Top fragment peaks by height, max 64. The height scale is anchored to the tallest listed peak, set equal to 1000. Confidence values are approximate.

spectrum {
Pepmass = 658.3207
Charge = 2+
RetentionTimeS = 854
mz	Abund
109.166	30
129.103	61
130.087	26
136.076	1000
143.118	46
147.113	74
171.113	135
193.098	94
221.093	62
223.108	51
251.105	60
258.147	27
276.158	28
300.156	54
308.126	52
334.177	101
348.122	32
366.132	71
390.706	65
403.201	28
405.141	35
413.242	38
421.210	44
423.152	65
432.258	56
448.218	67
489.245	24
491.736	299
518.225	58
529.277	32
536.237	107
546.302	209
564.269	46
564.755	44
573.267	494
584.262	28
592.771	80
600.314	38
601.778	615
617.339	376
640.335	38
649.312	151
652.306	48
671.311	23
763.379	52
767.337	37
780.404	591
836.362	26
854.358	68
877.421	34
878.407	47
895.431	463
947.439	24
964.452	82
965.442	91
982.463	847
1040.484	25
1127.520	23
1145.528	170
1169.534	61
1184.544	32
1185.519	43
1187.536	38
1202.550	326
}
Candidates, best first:
* LGYSDYANREK, very high, 99%
Theoretical neutral mass: 1314.6204 Da
Explained intensity: 93%
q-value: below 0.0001
Protein's organism: Nitratidesulfovibrio vulgaris
Measured neutral mass: 1314.627 Da
Residues the ladder does not order: none
Ions assigned: 129.10: y1-H2O, 130.09: y1-NH3, 136.08: imm(Y), 143.12: a2, 147.11: y1, 171.11: b2, 193.10: internal GY-CO, 221.09: internal GY, 223.11: internal YS-CO, 251.11: internal YS, 258.15: y2-H2O, 276.16: y2, 308.13: internal GYS, 334.18: b3, 348.12: internal YSD-H2O, 366.13: internal YSD, 390.71: y6(2+), 403.20: b4-H2O, 421.21: b4, 423.15: internal GYSD, 432.26: y3, 448.22: y7(2+), 491.74: y8(2+), 518.23: b5-H2O, 529.28: y4-NH3, 536.24: b5, 546.30: y4, 564.76: y9-NH3(2+), 573.27: y9(2+), 592.77: y10-H2O(2+), 600.31: y5-NH3, 601.78: y10(2+), 617.34: y5, 649.31: parent-H2O(2+), 763.38: y6-NH3, 780.40: y6, 877.42: y7-H2O, 878.41: y7-NH3, 895.43: y7, 964.45: y8-H2O, 965.44: y8-NH3, 982.46: y8, 1040.48: b9, 1127.52: y9-H2O, 1145.53: y9, 1169.53: b10, 1184.54: y10-H2O, 1185.52: y10-NH3, 1202.55: y10

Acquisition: Species in the dataset: Nitratidesulfovibrio vulgaris str. Hildenborough and Methanococcus maripaludis S2. Sample details: material: whole cells; medium: CCMA medium, anaerobic, 37 °C; time: stationary phase. Proteins were subjected to digestion with trypsin. Spectra were recorded on Orbitrap Exploris 480 using HCD fragmentation.